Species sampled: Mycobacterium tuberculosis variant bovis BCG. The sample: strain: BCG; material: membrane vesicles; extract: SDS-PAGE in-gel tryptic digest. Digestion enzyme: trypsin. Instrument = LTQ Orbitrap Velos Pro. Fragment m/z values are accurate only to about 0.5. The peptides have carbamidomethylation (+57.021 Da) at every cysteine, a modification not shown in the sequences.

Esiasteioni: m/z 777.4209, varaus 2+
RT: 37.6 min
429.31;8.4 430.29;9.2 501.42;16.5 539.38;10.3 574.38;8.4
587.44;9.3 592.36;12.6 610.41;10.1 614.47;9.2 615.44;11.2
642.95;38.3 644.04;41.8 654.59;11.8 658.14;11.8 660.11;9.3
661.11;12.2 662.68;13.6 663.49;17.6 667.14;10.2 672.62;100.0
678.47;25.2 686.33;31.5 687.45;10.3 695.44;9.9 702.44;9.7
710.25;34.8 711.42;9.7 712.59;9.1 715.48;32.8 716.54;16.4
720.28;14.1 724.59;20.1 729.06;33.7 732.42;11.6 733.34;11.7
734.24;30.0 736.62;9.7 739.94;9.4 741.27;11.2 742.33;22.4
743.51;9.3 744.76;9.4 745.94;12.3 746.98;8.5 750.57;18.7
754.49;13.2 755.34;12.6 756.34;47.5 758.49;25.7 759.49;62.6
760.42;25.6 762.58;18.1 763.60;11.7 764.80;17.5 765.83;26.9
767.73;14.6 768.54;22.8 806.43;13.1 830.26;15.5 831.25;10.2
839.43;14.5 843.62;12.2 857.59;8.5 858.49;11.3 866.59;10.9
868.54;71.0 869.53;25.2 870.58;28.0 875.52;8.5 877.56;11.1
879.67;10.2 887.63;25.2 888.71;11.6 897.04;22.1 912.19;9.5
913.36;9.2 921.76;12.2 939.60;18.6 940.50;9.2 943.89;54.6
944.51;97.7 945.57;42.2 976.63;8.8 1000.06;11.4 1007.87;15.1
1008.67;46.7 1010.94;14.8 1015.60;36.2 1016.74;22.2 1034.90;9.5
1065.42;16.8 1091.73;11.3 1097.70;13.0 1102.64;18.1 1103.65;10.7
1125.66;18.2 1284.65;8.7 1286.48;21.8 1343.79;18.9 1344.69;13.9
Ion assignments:
672.62 y15++
944.51 y10
945.57 y10 isotope
644.04 y14++
1015.60 y11
729.06 y16++
715.48 y7
887.63 y9
768.54 precursor-H2O++
1016.74 y11 isotope
1343.79 y15
1102.64 y12
501.42 y5
716.54 y7 isotope
839.43 b10
1344.69 y15 isotope
592.36 b7-H2O
888.71 y9 isotope
1103.65 y12 isotope
539.38 b6
610.41 b7
430.29 y4
614.47 y6
Assignment: PLGPSSAGGDTIAAALR - 0.99
PTMs: none
Error: +4.1 ppm
Matched intensity: 32%
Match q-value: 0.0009
Organism: Mycobacterium tuberculosis
Observed mass: 1552.827 Da
Cleavage: one end was not made by the enzyme
Order taken from the database: P4-S5, G9-D10, A14-R17